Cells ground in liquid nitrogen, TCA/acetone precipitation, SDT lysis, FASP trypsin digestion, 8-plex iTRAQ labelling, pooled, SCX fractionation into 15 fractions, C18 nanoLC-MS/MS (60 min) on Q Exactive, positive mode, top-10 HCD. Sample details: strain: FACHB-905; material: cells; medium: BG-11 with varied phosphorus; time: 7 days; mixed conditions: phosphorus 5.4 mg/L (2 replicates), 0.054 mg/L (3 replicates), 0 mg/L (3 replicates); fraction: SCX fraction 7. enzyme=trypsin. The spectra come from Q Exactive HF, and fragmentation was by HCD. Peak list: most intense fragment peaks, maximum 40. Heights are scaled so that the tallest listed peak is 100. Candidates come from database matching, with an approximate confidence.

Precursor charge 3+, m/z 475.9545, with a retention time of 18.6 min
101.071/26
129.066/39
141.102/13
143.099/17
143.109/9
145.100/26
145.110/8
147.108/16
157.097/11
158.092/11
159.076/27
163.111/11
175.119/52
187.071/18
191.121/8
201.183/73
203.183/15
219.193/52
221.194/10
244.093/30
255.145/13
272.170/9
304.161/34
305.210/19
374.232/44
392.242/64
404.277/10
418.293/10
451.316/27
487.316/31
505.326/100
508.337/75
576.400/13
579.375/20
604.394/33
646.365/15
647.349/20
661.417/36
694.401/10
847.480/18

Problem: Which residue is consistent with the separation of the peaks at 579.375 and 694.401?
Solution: The peaks are 115.026 apart, matching aspartate (D) with residue mass 115.027.

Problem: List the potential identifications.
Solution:
  (+304.21)-SLVGADAGK(+304.21) | firm, 99%

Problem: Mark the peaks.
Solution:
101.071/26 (unknown)
129.066/39 (unknown)
141.102/13 (unknown)
143.099/17 (unknown)
143.109/9 (unknown)
145.100/26 (unknown)
145.110/8 (unknown)
147.108/16 (unknown)
157.097/11 (unknown)
158.092/11 (unknown)
159.076/27 (unknown)
163.111/11 (unknown)
175.119/52 (unknown)
187.071/18 (unknown)
191.121/8 (unknown)
201.183/73 (unknown)
203.183/15 (unknown)
219.193/52 (unknown)
221.194/10 (unknown)
244.093/30 (internal-GAD)
255.145/13 (unknown)
272.170/9 (unknown)
304.161/34 (unknown)
305.210/19 (intact tag)
374.232/44 (unknown)
392.242/64 (b1)
404.277/10 (unknown)
418.293/10 (unknown)
451.316/27 (y1)
487.316/31 (b2-H2O)
505.326/100 (b2)
508.337/75 (y2)
576.400/13 (a3)
579.375/20 (y3)
604.394/33 (b3)
646.365/15 (unknown)
647.349/20 (unknown)
661.417/36 (b4)
694.401/10 (y4)
847.480/18 (b6)